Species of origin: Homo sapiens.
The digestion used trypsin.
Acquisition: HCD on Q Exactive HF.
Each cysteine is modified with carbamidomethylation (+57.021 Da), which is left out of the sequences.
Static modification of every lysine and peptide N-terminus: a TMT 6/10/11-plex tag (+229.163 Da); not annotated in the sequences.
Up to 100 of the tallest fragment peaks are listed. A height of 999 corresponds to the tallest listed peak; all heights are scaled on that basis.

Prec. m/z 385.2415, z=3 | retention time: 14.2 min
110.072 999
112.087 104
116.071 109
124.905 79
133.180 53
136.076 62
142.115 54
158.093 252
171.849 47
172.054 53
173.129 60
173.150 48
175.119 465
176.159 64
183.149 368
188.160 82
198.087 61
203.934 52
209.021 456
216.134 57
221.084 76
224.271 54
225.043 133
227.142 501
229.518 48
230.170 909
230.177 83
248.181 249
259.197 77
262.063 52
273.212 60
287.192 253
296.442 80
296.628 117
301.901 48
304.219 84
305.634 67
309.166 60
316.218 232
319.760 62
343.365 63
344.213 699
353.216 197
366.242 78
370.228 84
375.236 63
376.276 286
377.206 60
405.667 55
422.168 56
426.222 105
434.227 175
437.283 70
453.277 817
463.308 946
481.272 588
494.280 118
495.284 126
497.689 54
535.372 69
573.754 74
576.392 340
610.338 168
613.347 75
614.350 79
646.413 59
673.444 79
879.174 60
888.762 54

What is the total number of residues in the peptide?
Peptide length = 7 residues.

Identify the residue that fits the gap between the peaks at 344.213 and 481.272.
The residue mass of histidine (H) is 137.059, which matches the gap of 137.059.

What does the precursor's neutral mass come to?
Evaluating 3 × (m/z − 1.00728) gives 1152.703 Da.

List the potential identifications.
- GGHPLSK 0.98

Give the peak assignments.
110.072 imm. H, 230.170 whole tag, 259.197 a(1)+, 287.192 b(1)+, 316.218 a(2)+, 344.213 b(2)+, 376.276 y(1)+, 453.277 a(3)+, 463.308 y(2)+, 481.272 b(3)+, 576.392 y(3)+, 673.444 y(4)+

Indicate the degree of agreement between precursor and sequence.
The calculated m/z equals 385.2413; accordingly, the error equals +0.5 ppm.

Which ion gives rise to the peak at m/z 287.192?
The m/z 287.192 peak is b(1)+, meaning the first residue (G), charge 1+.

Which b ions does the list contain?
b1, b2 and b3.

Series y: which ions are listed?
y1, y2, y3 and y4.